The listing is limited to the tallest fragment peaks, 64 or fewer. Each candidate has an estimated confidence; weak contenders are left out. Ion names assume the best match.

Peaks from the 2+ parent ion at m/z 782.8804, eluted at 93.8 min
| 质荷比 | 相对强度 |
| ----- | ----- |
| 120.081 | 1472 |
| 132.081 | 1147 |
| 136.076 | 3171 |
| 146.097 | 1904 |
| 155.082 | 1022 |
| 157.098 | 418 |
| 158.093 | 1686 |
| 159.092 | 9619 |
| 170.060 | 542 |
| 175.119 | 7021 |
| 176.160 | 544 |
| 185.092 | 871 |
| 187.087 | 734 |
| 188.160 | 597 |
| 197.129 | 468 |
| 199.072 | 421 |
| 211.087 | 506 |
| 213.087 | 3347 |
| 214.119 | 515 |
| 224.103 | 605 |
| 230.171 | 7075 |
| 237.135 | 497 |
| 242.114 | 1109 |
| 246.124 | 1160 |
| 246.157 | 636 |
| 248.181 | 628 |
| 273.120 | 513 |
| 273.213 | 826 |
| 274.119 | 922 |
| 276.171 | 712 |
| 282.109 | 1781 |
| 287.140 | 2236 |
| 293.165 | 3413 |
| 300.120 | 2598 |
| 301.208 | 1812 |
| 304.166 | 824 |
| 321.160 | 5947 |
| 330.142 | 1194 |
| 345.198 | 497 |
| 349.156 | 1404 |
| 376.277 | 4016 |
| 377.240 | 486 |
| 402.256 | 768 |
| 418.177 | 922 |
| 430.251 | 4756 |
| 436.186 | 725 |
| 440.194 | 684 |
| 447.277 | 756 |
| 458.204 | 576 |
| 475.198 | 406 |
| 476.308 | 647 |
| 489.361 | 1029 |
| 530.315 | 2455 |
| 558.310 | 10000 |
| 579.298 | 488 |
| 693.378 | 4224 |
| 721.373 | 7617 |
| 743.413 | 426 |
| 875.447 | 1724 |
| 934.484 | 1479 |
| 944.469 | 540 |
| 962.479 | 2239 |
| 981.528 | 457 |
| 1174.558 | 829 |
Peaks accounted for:
304.166,y2
301.208,b1
430.251,b2
558.310,b3
721.373,b4
875.447,b6
962.479,b7
1174.558,b9
944.469,b7-H2O
273.213,a1
402.256,a2
530.315,a3
693.378,a4
934.484,a7
224.103,PGS-H2O internal
242.114,PGS internal
282.109,SPD-H2O internal
300.120,SPD internal
136.076,Y immonium
159.092,W immonium
230.171,cleaved tag
Best candidate: (tmt)-AEQYPGSPDSWV
Estimated probability: 99%
Modified residues: a TMT 6/10/11-plex tag on the N-terminus | Mass error: +3.5 ppm | From protein: Plakophilin-4 (Pkp4, Q68FH0) | Residues: 1179-1190 | Measured neutral mass: 1563.746 Da | Residues the ladder does not order: P5-G6, P8-D9, W11-V12

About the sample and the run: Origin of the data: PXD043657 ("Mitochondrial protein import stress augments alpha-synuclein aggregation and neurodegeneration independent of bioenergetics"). The sample is from Mus musculus. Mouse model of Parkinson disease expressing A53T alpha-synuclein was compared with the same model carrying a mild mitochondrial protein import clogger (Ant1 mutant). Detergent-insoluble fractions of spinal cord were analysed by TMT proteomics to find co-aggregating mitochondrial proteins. Experimental condition: material: spinal cord, Triton X-100 insoluble fraction; extract: 0.5% Triton X-100 insoluble fraction. Protease: trypsin. Data acquired on Orbitrap Fusion Lumos.